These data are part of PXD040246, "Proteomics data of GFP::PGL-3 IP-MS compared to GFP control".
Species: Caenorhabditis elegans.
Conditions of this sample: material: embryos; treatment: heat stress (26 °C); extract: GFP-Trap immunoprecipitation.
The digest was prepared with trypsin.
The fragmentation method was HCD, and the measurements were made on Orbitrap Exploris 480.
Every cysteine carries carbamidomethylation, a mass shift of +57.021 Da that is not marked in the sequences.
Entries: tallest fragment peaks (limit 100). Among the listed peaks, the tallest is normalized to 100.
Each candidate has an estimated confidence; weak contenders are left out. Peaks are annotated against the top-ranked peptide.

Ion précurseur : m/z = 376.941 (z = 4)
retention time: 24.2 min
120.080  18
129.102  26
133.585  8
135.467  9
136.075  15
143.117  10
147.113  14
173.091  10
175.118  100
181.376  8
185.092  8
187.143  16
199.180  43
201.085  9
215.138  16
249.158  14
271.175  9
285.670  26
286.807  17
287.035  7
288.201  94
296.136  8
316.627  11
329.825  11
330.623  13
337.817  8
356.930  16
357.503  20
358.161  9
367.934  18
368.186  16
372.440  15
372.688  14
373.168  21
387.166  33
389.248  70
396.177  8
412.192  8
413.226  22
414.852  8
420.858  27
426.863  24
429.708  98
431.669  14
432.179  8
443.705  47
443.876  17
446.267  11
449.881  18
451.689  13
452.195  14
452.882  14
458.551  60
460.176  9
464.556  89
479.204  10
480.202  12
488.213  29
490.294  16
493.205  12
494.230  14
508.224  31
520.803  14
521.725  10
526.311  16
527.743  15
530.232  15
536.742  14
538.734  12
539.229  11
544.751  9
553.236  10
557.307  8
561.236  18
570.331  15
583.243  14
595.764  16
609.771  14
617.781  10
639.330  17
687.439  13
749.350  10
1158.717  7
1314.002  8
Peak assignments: y1 at 175.118 | y2 at 288.201 | y3 at 389.248 | y4 at 490.294 | y9++ at 583.243 | y10+++ at 426.863 | y11+++ at 464.556 | b6 at 749.350 | b7++ at 443.705 | b8++ at 508.224 | y2-NH3 at 271.175 | a2 at 199.180 | precursor-H2O++++ at 372.440 | precursor-NH3++++ at 372.688
Plausible peptides: {"IILNEQHETTIR, carrying a calcium ion in place of two protons (+37.947 Da) at an undetermined site": "90%"}
Species: Caenorhabditis elegans